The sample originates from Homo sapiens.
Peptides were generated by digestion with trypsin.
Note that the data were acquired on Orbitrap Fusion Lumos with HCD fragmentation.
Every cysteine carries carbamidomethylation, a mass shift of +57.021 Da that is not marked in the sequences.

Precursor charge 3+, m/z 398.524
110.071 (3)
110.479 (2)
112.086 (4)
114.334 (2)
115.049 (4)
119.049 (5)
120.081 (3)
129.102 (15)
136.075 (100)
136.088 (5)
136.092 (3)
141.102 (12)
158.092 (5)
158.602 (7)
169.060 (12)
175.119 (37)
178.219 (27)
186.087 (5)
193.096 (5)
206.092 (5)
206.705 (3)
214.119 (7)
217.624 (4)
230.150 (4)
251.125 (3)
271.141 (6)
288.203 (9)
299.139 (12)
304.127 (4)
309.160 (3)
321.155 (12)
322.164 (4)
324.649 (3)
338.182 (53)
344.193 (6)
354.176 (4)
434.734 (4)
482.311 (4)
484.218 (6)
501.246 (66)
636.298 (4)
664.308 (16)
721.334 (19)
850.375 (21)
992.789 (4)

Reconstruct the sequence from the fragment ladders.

The precursor appears at m/z 398.524 with charge 3+; its neutral mass is 1192.550 Da.

y ions: C-terminus first, starting mass water plus a proton (19.018):
y1 175.119: +156.101 = R
y2 338.182: +163.063 = Y
y3 501.246: +163.064 = Y
y4 664.308: +163.062 = Y
y5 721.334: +57.026 = G
y6 850.375: +129.041 = E
Between the last y ion and the whole peptide (MH+): 343.18 = a gap that this step does not resolve

These singly charged ions give only part of the sequence: (343.18 Da)EGYYYR.

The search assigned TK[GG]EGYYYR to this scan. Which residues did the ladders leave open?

343.18 = TK[GG] (calculated 343.186)
Total: 1192.551 Da calculated, 1192.550 Da from the precursor.

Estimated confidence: firm, 99%
Annotated peaks: 112.086 -> Imm-R-NH3, 136.075 -> Imm-Y, 158.092 -> y1-NH3, 175.119 -> y1, 251.125 -> y3++, 321.155 -> y2-NH3, 338.182 -> y2, 344.193 -> b2, 484.218 -> y3-NH3, 501.246 -> y3, 664.308 -> y4, 721.334 -> y5, 850.375 -> y6